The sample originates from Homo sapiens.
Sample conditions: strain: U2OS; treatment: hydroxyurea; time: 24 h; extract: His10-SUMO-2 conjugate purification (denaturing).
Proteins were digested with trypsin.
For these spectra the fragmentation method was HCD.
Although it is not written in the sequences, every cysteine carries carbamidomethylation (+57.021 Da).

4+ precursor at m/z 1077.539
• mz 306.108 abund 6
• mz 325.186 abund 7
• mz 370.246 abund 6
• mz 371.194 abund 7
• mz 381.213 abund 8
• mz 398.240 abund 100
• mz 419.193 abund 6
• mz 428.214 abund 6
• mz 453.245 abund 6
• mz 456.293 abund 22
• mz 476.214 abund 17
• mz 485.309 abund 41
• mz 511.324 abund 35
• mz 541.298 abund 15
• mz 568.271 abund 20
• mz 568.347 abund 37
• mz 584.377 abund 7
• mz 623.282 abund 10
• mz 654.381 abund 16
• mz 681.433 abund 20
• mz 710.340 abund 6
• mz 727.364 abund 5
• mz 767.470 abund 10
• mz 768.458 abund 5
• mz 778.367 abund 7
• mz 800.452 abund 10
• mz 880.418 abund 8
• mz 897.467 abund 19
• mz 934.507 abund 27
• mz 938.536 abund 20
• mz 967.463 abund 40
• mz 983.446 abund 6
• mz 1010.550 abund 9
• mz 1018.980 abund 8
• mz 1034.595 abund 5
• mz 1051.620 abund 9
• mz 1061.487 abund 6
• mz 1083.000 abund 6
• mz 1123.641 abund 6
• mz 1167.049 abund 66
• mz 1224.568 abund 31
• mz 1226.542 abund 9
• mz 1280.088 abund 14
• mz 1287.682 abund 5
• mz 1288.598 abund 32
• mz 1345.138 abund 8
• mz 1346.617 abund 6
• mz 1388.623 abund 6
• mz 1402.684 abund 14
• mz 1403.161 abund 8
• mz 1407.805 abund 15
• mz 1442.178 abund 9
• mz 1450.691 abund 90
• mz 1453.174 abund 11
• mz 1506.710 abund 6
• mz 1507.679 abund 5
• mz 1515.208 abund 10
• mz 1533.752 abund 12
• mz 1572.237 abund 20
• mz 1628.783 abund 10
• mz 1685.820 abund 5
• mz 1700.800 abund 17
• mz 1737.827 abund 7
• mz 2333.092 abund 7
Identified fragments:
  325.19 internal-PNI
  370.25 a3
  371.19 internal-IQE
  381.21 b3-NH3
  398.24 b3
  428.21 internal-GIQE
  453.25 internal-PNIQ
  511.32 b4
  568.27 y4
  568.35 b5
  681.43 b6
  778.37 y19+++
  938.54 b8
  967.46 y24+++
  983.45 y15++
  1018.98 y16++
  1034.60 b9-NH3
  1051.62 b9
  1083.00 y17++
  1167.05 y19++
  1224.57 y20++
  1280.09 y21-NH3++
  1288.60 y21++
  1345.14 y22++
  1388.62 y10
  1407.81 b12
  1442.18 y24-NH3++
  1450.69 y24++
  1506.71 y25-NH3++
  1515.21 y25++
  1572.24 y26++
  1628.78 y27++
  2333.09 y19
Top candidate: (+43.01)-QILLGIQELLNEPNIQDPAQAEAYTIYCQNRVEYEK
ID confidence: very high, 99%
Modified residues: carbamylation on the N-terminus | Chemical formula: C189H296N50O63S | Monoisotopic mass: 4306.1216 Da | Matched intensity: 66% | Source protein: SUMO-conjugating enzyme UBC9 (UBE2I, P63279) | Order taken from the database: Q1-L3, Q7-E8, P13-N14, P18-A19, E22-I26, Y27-V32, E33-K36